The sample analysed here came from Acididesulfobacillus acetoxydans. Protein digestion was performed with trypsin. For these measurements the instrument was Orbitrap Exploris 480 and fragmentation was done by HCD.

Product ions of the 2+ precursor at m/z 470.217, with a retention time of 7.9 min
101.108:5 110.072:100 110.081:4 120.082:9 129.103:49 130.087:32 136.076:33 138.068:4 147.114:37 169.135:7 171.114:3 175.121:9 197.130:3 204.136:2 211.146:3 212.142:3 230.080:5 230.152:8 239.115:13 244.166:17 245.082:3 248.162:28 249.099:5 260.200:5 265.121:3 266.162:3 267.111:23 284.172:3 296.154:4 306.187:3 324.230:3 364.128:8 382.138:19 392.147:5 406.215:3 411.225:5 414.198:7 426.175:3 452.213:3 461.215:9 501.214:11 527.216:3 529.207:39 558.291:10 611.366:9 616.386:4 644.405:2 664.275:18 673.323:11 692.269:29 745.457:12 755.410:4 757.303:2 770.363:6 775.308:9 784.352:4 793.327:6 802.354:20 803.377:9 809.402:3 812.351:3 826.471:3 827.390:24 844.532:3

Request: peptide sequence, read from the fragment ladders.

The uncharged mass of the precursor at m/z 470.217 (2+) is 938.419 Da.

Start at 19.018 (water plus a proton) and follow the y series from the C-terminus:
y1 147.114: +128.096 = K
y2 248.162: +101.048 = T
y3 411.225: +163.063 = Y
y4 558.291: +147.066 = F
y5 673.323: +115.032 = D
Gap from the last y ion to MH+: 266.10 = tentatively E + H, order unknown

Reading from the N-terminal end, the b series starts at a proton (1.007):
b2 267.111: +266.104 = tentatively E + H, order unknown
b3 382.138: +115.027 = D
b4 529.207: +147.069 = F
b5 692.269: +163.062 = Y
b6 793.327: +101.058 = T
From the final b ion to the whole peptide (MH+ minus water): 128.09 = K

These singly charged ions give only part of the sequence: [gap 266.104]DFYTK.

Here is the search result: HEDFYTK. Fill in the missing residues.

266.104 Da is HE, whose residues add up to 266.102.
Its calculated mass is 938.413 Da, and the precursor gives 938.419.

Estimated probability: 99%
Fragment assignments: y1 147.114; y2 248.162; y3 411.225; y4 558.291; y5 673.323; b2 267.111; b3 382.138; b4 529.207; b5 692.269; b6 793.327; y1-H2O 129.103; y1-NH3 130.087; y2-H2O 230.152; y6-H2O 784.352; b2-H2O 249.099; b3-H2O 364.128; b6-H2O 775.308; a2 239.115; a4 501.214; a5 664.275; prec-H2O++ 461.215; int(YT) 265.121; int(EDF) 392.147; int(DFYT) 527.216; imm K 101.108; imm H 110.072; imm F 120.082; imm Y 136.076